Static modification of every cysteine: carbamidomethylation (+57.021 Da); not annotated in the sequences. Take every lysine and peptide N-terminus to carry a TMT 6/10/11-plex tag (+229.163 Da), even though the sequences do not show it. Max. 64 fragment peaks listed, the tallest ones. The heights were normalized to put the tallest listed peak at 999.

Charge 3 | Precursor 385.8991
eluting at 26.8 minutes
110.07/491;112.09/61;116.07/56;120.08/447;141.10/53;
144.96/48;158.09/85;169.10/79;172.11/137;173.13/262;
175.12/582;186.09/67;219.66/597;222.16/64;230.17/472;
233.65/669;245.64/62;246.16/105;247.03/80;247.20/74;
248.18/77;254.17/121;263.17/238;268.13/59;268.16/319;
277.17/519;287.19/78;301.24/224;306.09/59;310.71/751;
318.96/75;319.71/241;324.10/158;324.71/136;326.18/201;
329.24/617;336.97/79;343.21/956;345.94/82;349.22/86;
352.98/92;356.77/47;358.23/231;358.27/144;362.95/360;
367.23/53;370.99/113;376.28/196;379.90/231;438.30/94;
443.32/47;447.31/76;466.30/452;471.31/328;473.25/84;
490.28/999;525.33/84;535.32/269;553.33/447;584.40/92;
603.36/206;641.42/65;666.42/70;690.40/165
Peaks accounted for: 175.12 = y1+ | 246.16 = y2+ | 343.21 = y3+ | 172.11 = y3++ | 490.28 = y4+ | 245.64 = y4++ | 603.36 = y5+ | 690.40 = y6+ | 329.24 = b1+ | 466.30 = b2+ | 233.65 = b2++ | 553.33 = b3+ | 277.17 = b3++ | 666.42 = b4+ | 158.09 = y1-NH3+ | 326.18 = y3-NH3+ | 473.25 = y4-NH3+ | 535.32 = b3-H2O+ | 268.16 = b3-H2O++ | 324.71 = b4-H2O++ | 301.24 = a1+ | 438.30 = a2+ | 525.33 = a3+ | 379.90 = precursor-H2O+++ | 141.10 = int. PA-CO | 169.10 = int. PA | 110.07 = immonium H | 112.09 = immonium R-NH3 | 120.08 = immonium F | 230.17 = cleaved tag
Interpretation: VHSIFPAR, probability 99%
Elemental formula: C51[13C]4H87N14[15N]O12 | Theoretical neutral mass: 1154.6763 Da | Bonds covered: 7 of 7 | Organism: Mus musculus

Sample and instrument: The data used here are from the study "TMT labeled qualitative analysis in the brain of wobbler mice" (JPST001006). The sample analysed here came from Mus musculus. Sample conditions: material: brain; tmt mix: wobbler and wild type; fraction: 5. Digest: trypsin. Data acquired on Q Exactive.